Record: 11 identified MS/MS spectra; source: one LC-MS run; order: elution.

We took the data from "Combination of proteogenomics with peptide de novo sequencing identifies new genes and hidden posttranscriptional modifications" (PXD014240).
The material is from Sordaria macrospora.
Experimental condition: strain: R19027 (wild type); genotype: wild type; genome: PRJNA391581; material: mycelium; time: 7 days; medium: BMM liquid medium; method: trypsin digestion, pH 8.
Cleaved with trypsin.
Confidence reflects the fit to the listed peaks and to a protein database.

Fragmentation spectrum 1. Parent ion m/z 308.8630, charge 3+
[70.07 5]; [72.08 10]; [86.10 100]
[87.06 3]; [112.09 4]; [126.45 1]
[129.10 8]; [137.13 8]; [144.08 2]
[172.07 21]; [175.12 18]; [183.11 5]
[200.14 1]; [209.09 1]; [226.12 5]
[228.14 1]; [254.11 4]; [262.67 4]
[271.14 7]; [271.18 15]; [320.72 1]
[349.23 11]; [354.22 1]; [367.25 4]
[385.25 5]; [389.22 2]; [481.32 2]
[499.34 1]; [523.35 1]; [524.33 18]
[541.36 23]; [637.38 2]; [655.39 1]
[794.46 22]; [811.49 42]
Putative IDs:
#1 INGVPLRR | near certain
Peak labels: 70.07 -> imm. P; 72.08 -> imm. V; 86.10 -> imm. L/I; 87.06 -> imm. N; 112.09 -> imm. R-NH3; 144.08 -> int NG-CO; 172.07 -> int NG; 175.12 -> y1; 200.14 -> a2; 228.14 -> b2; 262.67 -> y4-NH3++; 271.14 -> int NGV; 271.18 -> y4++; 320.72 -> y5++; 349.23 -> y6++; 367.25 -> int PLR; 523.35 -> y4-H2O; 524.33 -> y4-NH3; 541.36 -> y4; 794.46 -> y7-NH3; 811.49 -> y7

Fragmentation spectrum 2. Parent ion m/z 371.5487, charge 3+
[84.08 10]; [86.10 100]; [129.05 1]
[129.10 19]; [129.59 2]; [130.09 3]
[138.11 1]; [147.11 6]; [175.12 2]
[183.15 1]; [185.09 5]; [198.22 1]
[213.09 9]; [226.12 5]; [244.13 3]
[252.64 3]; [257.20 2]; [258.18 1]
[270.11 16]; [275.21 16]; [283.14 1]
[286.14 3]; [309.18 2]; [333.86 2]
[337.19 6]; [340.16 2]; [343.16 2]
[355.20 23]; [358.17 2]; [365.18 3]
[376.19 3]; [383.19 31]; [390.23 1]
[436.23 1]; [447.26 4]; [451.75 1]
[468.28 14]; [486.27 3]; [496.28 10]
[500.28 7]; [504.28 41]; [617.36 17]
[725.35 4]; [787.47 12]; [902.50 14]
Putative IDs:
#1 IPDGLIGGDKK | near certain
Peak labels: 84.08 -> imm. K-NH3; 86.10 -> imm. L/I; 129.10 -> y1-H2O; 129.59 -> y2-NH3++; 130.09 -> y1-NH3; 138.11 -> y2++; 147.11 -> y1; 183.15 -> a2; 185.09 -> int PD-CO; 213.09 -> int PD; 244.13 -> y5-NH3++; 252.64 -> y5++; 257.20 -> y2-H2O; 258.18 -> y2-NH3; 270.11 -> int PDG; 275.21 -> y2; 286.14 -> int DGL; 309.18 -> y6++; 333.86 -> y10+++; 343.16 -> int IGGD; 355.20 -> a4; 358.17 -> int GGDK; 365.18 -> b4-H2O; 383.19 -> b4; 390.23 -> y3; 447.26 -> y4; 451.75 -> y9++; 468.28 -> a5; 486.27 -> y5-H2O; 496.28 -> b5; 500.28 -> y10++; 504.28 -> y5; 617.36 -> y6; 787.47 -> y8; 902.50 -> y9

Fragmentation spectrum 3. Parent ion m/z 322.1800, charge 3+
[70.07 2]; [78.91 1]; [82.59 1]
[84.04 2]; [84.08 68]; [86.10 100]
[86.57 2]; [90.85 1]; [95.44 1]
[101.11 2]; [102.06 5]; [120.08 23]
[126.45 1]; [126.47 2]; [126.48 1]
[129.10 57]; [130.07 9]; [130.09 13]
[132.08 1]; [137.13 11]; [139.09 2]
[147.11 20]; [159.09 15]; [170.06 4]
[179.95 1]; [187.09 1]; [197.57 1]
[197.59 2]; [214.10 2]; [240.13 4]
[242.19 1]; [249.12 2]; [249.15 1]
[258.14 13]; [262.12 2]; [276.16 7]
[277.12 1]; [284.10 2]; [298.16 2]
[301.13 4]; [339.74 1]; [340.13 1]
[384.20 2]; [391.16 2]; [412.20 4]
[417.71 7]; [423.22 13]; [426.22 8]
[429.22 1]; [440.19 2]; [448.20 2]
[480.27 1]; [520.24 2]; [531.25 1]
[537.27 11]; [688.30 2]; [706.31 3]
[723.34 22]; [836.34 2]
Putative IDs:
#1 IKWNFEK | near certain
Peak labels: 84.04 -> imm. E-H2O; 84.08 -> imm. K-NH3; 86.10 -> imm. L/I; 101.11 -> imm. K; 102.06 -> imm. E; 120.08 -> imm. F; 129.10 -> y1-H2O; 130.09 -> y1-NH3; 147.11 -> y1; 159.09 -> imm. W; 242.19 -> b2; 249.12 -> int FE-CO; 258.14 -> y2-H2O; 262.12 -> int NF; 276.16 -> y2; 277.12 -> int FE; 301.13 -> int WN; 417.71 -> y6-NH3++; 423.22 -> y3; 426.22 -> y6++; 429.22 -> int KWN; 448.20 -> int WNF; 520.24 -> y4-NH3; 537.27 -> y4; 706.31 -> y5-NH3; 723.34 -> y5

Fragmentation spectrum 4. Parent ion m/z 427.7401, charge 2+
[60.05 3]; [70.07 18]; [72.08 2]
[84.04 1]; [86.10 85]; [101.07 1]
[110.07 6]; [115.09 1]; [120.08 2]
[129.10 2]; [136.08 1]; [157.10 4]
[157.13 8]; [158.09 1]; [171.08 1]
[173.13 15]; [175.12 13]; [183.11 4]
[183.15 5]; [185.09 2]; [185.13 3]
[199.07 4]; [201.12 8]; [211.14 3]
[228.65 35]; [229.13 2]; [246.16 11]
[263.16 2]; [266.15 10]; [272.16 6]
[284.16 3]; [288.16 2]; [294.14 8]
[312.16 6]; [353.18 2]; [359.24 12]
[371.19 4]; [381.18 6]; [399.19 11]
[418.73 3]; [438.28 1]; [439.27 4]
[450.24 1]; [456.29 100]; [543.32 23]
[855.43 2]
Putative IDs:
#1 [-17.0265]-QSLSPLAR | near certain
Peak labels: 60.05 -> imm. S; 70.07 -> imm. P; 84.04 -> a1; 86.10 -> imm. L/I; 101.07 -> imm. Q; 157.10 -> int SP-CO; 157.13 -> int LA-CO; 158.09 -> y1-NH3; 171.08 -> a2; 173.13 -> int SL-CO; 175.12 -> y1; 183.11 -> int SL-H2O; 183.15 -> int PL-CO; 185.09 -> int SP; 185.13 -> int LA; 199.07 -> b2; 201.12 -> int SL; 211.14 -> int PL; 228.65 -> y4++; 229.13 -> y2-NH3; 246.16 -> y2; 263.16 -> y5-H2O++; 272.16 -> y5++; 284.16 -> a3; 288.16 -> int SLS; 294.14 -> b3-H2O; 312.16 -> b3; 359.24 -> y3; 371.19 -> a4; 381.18 -> b4-H2O; 399.19 -> b4; 418.73 -> parent-H2O++; 438.28 -> y4-H2O; 439.27 -> y4-NH3; 456.29 -> y4; 543.32 -> y5

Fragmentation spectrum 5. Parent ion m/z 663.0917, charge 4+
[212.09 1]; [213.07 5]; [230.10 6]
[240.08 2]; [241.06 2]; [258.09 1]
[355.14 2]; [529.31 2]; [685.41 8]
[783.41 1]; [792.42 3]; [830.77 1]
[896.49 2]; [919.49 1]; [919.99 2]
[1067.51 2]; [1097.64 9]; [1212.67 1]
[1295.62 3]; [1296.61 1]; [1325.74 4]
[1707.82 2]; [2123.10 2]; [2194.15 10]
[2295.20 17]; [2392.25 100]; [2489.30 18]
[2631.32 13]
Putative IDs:
#1 C[+57.0215]PPTAERPQATDIDAIIDRPSVAR | very likely
Peak labels: 230.10 -> a2; 240.08 -> b2-H2O; 258.09 -> b2; 355.14 -> b3; 529.31 -> y5; 685.41 -> y6; 783.41 -> y7-NH3; 896.49 -> y8-NH3; 919.49 -> y17++; 1097.64 -> y10; 1212.67 -> y11; 1325.74 -> y12; 2123.10 -> y19; 2194.15 -> y20; 2295.20 -> y21; 2392.25 -> y22; 2489.30 -> y23

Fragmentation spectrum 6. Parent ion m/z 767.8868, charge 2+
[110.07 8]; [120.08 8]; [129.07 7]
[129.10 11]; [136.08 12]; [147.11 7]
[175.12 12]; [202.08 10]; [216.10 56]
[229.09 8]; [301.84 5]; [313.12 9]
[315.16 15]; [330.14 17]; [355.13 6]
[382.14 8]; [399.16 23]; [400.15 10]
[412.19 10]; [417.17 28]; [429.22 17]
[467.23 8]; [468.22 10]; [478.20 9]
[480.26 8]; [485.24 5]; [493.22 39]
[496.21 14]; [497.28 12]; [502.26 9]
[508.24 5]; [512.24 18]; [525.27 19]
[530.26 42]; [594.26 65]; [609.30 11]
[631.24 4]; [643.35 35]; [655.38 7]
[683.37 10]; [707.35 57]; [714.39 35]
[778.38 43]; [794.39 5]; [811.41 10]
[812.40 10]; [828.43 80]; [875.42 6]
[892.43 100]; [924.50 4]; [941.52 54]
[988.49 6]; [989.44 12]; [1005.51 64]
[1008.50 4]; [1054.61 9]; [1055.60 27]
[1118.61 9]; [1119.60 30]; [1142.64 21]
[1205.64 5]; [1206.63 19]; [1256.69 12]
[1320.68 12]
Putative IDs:
#1 TNNSLLNALTGNM[+15.9949]R | near certain
Peak labels: 175.12 -> y1; 202.08 -> int NS; 216.10 -> b2; 229.09 -> int NN; 313.12 -> b3-NH3; 315.16 -> int NSL; 330.14 -> b3; 399.16 -> b4-H2O; 400.15 -> b4-NH3; 417.17 -> b4; 429.22 -> y4-CH4SO; 493.22 -> y4; 502.26 -> a5; 512.24 -> b5-H2O; 530.26 -> b5; 594.26 -> y5; 643.35 -> b6; 707.35 -> y6; 714.39 -> y7-CH4SO; 778.38 -> y7; 828.43 -> b8; 875.42 -> y8-NH3; 892.43 -> y8; 941.52 -> b9; 988.49 -> y9-NH3; 1005.51 -> y9; 1118.61 -> y10; 1205.64 -> y11

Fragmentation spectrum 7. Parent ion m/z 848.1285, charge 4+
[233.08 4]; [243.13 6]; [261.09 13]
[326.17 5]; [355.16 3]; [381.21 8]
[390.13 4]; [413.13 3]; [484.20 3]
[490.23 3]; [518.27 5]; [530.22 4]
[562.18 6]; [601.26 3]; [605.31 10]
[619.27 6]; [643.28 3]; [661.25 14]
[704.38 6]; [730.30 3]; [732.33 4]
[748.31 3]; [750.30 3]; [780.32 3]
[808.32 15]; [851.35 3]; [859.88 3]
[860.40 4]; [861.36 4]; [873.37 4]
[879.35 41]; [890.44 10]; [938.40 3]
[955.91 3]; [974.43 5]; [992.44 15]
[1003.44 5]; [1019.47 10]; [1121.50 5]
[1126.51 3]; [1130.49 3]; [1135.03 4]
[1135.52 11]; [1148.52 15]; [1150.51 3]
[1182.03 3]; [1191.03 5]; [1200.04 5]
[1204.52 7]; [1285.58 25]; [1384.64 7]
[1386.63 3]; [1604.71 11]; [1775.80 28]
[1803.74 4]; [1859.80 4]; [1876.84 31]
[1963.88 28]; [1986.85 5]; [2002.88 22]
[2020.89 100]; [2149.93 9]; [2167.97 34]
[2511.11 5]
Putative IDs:
#1 MEEGDVFAIETFGSTGNGYVHEEGEVSHYAK | near certain
Peak labels: 243.13 -> int IE; 261.09 -> b2; 381.21 -> y3; 390.13 -> b3; 518.27 -> y4; 562.18 -> b5; 605.31 -> y5; 661.25 -> b6; 704.38 -> y6; 780.32 -> a7; 808.32 -> b7; 851.35 -> a8; 859.88 -> y15++; 879.35 -> b8; 890.44 -> y8; 974.43 -> b9-H2O; 992.44 -> b9; 1019.47 -> y9; 1148.52 -> y10; 1204.52 -> b11-H2O; 1285.58 -> y11; 1384.64 -> y12; 1604.71 -> y14; 1775.80 -> y16; 1859.80 -> y17-NH3; 1876.84 -> y17; 1963.88 -> y18; 2002.88 -> y19-H2O; 2020.89 -> y19; 2167.97 -> y20; 2511.11 -> y23

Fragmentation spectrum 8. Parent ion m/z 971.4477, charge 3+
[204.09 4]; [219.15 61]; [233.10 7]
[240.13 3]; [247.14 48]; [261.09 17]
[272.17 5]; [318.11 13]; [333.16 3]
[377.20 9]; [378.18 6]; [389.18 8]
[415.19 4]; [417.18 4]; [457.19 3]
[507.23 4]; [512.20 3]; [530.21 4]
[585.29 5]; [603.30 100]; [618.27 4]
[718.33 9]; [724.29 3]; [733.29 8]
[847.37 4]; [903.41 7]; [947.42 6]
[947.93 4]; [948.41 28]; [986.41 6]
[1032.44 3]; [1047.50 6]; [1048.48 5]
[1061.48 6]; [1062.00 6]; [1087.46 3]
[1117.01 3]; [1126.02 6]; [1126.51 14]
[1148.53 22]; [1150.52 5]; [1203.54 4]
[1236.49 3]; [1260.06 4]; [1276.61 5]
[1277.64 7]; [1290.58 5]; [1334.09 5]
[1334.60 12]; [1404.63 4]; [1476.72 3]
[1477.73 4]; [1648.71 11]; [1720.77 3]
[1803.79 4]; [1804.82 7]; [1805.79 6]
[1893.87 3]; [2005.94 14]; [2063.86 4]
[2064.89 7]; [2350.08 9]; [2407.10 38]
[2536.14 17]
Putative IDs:
#1 FVMEGVEDLGDEDSLKTVTEDPETEK | near certain
Peak labels: 219.15 -> a2; 233.10 -> int ME-CO; 247.14 -> b2; 261.09 -> int ME; 318.11 -> int MEG; 377.20 -> y3; 378.18 -> b3; 415.19 -> y7-H2O++; 417.18 -> int VMEG; 457.19 -> int PETE; 507.23 -> b4; 585.29 -> y5-H2O; 603.30 -> y5; 718.33 -> y6; 847.37 -> y7; 948.41 -> y8; 1047.50 -> y9; 1117.01 -> y20-NH3++; 1148.53 -> y10; 1203.54 -> y22++; 1260.06 -> b23-NH3++; 1276.61 -> y11; 1476.72 -> y13; 1477.73 -> y13 13C; 2005.94 -> y18; 2407.10 -> b22; 2536.14 -> b23

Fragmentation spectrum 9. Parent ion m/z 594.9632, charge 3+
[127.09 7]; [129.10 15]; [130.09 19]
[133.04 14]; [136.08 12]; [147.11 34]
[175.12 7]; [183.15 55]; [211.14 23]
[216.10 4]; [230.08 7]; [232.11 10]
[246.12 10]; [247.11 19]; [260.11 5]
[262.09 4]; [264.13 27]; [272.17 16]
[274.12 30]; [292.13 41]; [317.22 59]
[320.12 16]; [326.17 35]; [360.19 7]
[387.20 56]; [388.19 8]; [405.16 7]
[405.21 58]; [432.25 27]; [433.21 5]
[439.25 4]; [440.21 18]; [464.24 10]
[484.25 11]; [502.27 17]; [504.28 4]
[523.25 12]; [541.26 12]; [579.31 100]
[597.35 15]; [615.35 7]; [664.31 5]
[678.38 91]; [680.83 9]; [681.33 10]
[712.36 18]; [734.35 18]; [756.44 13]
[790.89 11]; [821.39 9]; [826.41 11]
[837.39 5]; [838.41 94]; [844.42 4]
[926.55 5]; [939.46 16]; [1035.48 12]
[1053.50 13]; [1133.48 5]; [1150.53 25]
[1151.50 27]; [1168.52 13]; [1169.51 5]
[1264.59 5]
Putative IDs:
#1 QYIPIDNTC[+57.0215]VFDGIK | near certain
Peak labels: 129.10 -> y1-H2O; 130.09 -> y1-NH3; 133.04 -> imm. C(cam); 136.08 -> imm. Y; 147.11 -> y1; 183.15 -> int IP-CO; 211.14 -> int IP; 216.10 -> int NT; 230.08 -> int DN; 232.11 -> int C[+57.0215]V-CO; 260.11 -> int C[+57.0215]V; 262.09 -> int TC[+57.0215]; 264.13 -> a2; 274.12 -> b2-H2O; 292.13 -> b2; 317.22 -> y3; 320.12 -> int FDG; 326.17 -> int PID; 387.20 -> b3-H2O; 388.19 -> b3-NH3; 405.21 -> b3; 432.25 -> y4; 433.21 -> int FDGI; 439.25 -> int IPID; 440.21 -> int PIDN; 484.25 -> b4-H2O; 502.27 -> b4; 541.26 -> int PIDNT; 579.31 -> y5; 615.35 -> b5; 678.38 -> y6; 680.83 -> y12-H2O++; 681.33 -> y12-NH3++; 712.36 -> b6-H2O; 821.39 -> y7-NH3; 826.41 -> b7-H2O; 838.41 -> y7; 844.42 -> b7; 939.46 -> y8; 1035.48 -> y9-H2O; 1053.50 -> y9; 1150.53 -> y10-H2O; 1151.50 -> y10-NH3; 1168.52 -> y10; 1264.59 -> y11-NH3

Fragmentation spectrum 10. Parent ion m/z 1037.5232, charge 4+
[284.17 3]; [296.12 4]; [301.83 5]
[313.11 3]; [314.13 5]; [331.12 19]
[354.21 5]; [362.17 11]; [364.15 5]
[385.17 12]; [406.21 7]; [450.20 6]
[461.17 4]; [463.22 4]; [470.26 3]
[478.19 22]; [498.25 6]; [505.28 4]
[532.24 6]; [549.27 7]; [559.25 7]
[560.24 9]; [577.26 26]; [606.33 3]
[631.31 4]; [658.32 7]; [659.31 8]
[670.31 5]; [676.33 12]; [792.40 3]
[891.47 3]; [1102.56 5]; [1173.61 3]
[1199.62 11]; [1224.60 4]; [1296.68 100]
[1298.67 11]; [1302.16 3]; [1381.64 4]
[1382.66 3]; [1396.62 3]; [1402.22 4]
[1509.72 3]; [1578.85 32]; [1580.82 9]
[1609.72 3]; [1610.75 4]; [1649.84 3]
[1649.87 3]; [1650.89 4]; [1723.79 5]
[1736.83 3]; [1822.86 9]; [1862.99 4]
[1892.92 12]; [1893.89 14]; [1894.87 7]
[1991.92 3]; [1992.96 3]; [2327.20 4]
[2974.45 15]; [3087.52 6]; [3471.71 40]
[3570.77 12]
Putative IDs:
#1 NTDFVVPSEALGDAEFQHVIDNVAPGKPPPNVWTVMQK | very likely
Peak labels: 296.12 -> int PSE-H2O; 313.11 -> b3-H2O; 314.13 -> int PSE; 331.12 -> b3; 354.21 -> int APGK; 362.17 -> int DFV; 364.15 -> int TDF; 385.17 -> int PSEA; 406.21 -> y3; 450.20 -> a4; 461.17 -> b4-NH3; 463.22 -> int TDFV; 478.19 -> b4; 498.25 -> int PSEAL; 505.28 -> y4; 549.27 -> a5; 559.25 -> b5-H2O; 560.24 -> b5-NH3; 577.26 -> b5; 606.33 -> y5; 658.32 -> b6-H2O; 659.31 -> b6-NH3; 676.33 -> b6; 792.40 -> y6; 891.47 -> y7; 1102.56 -> y9; 1199.62 -> y10; 1296.68 -> y11; 1578.85 -> y14; 1649.87 -> y15; 1862.99 -> y17; 2327.20 -> y21; 2974.45 -> y27; 3087.52 -> y28; 3471.71 -> y32; 3570.77 -> y33

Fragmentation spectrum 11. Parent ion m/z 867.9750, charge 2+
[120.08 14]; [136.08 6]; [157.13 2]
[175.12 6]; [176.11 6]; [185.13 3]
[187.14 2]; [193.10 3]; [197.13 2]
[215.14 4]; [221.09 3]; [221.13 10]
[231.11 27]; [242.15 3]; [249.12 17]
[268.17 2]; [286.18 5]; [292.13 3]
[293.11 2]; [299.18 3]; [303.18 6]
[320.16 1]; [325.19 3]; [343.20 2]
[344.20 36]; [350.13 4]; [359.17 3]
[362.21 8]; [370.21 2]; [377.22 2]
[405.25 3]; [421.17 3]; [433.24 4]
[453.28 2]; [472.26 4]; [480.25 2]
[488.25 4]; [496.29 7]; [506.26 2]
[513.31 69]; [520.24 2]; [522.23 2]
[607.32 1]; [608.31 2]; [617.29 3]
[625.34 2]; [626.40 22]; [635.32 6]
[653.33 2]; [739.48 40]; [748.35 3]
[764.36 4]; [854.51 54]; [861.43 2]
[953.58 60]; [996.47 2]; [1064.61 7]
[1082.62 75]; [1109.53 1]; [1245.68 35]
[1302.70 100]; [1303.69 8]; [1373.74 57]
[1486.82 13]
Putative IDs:
#1 FTLAGYEVDLLPLGAR | near certain
Peak labels: 120.08 -> imm. F; 136.08 -> imm. Y; 157.13 -> int LA-CO; 175.12 -> y1; 185.13 -> int LA; 187.14 -> int TL-CO; 193.10 -> int GY-CO; 197.13 -> int TL-H2O; 215.14 -> int TL; 221.09 -> int GY; 221.13 -> a2; 231.11 -> b2-H2O; 242.15 -> int LAG; 249.12 -> b2; 268.17 -> int PLG; 286.18 -> int TLA; 292.13 -> int AGY; 293.11 -> int YE; 303.18 -> y3; 343.20 -> int TLAG; 344.20 -> b3-H2O; 350.13 -> int GYE; 362.21 -> b3; 405.25 -> a4; 421.17 -> int AGYE; 433.24 -> b4; 472.26 -> b5-H2O; 496.29 -> y5-NH3; 513.31 -> y5; 625.34 -> a6; 626.40 -> y6; 635.32 -> b6-H2O; 653.33 -> b6; 739.48 -> y7; 764.36 -> b7-H2O; 854.51 -> y8; 953.58 -> y9; 996.47 -> b9; 1064.61 -> y10-H2O; 1082.62 -> y10; 1245.68 -> y11; 1302.70 -> y12; 1373.74 -> y13; 1486.82 -> y14